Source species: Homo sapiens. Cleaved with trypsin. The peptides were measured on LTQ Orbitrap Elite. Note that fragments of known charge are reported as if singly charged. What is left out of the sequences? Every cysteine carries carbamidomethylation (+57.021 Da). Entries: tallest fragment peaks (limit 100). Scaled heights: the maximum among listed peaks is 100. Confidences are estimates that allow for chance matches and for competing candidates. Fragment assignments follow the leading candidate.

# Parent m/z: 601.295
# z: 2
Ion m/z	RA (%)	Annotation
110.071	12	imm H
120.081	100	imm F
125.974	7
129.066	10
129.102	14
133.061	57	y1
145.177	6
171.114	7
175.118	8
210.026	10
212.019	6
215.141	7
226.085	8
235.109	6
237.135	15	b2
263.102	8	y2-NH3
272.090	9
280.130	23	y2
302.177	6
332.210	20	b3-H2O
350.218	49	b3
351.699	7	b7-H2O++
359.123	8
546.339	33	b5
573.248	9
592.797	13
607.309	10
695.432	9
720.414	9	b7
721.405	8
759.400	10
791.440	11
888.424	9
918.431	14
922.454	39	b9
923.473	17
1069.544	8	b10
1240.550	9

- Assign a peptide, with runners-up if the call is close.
  HVIPVSSSDFN
Posterior probability: 0.99